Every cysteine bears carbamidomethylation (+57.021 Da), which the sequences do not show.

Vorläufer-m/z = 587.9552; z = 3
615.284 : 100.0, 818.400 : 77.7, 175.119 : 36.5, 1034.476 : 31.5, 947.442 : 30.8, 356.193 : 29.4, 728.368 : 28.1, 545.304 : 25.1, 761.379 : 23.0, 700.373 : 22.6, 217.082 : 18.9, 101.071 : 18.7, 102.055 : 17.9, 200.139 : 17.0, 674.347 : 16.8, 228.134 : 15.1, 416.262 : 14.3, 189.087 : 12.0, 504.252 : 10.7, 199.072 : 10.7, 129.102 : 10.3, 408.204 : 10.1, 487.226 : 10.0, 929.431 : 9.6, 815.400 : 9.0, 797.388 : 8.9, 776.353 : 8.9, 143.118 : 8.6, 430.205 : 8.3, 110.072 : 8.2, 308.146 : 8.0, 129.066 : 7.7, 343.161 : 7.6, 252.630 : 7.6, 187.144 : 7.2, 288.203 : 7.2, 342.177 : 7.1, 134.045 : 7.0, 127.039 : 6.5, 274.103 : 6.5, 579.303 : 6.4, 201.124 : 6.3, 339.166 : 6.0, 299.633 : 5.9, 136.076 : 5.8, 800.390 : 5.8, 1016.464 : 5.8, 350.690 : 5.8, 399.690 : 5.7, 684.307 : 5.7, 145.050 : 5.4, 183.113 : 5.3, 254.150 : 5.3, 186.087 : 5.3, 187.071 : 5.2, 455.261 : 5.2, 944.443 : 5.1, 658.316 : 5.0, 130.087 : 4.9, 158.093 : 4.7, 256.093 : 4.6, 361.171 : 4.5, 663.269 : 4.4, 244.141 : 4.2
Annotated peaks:
m/z 101.071: Imm-Q
m/z 102.055: Imm-E
m/z 158.093: y1-NH3
m/z 175.119: y1
m/z 183.113: internal IS-H2O
m/z 186.087: internal GQ
m/z 187.071: internal GE
m/z 189.087: internal SE-CO
m/z 199.072: internal SE-H2O
m/z 201.124: internal IS
m/z 217.082: internal SE
m/z 244.141: b2
m/z 256.093: internal SEG-H2O
m/z 274.103: internal SEG
m/z 288.203: y2
m/z 299.633: b6-NH3++
m/z 308.146: b6++
m/z 399.690: b8-NH3++
m/z 408.204: b8++
m/z 416.262: y3
m/z 430.205: b4
m/z 487.226: b5
m/z 545.304: y4
m/z 615.284: b6
m/z 658.316: y12-NH3++
m/z 674.347: y5
m/z 700.373: a7
m/z 728.368: b7
m/z 761.379: y6
m/z 797.388: b8-H2O
m/z 800.390: y7-H2O
m/z 815.400: b8
m/z 818.400: y7
m/z 929.431: y8-H2O
m/z 944.443: b9
m/z 947.442: y8
m/z 1016.464: y9-H2O
m/z 1034.476: y9
Match: SRGEGQISEGSEEQIR
Certainty: 0.99
Mods: none; Elemental formula: C69H116N24O30; Precursor mass error: +8.4 ppm; Intensity explained: 74%; Bond coverage: 13 of 15; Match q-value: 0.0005; Protein match: Cupin type-1 domain-containing protein (CFC21_079957, A0A9R1I1Q5); Position in protein: 223-238; Protein's organism: Triticum aestivum; Observed mass: 1760.844 Da; Order not shown by the fragments: S1-R2, G3-E4

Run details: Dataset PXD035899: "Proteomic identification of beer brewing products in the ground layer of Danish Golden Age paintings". Experimental condition: material: painting ground layer (canvas). Peptides were produced with trypsin as the protease. Fragment spectra were generated by HCD and measured on Q Exactive HF.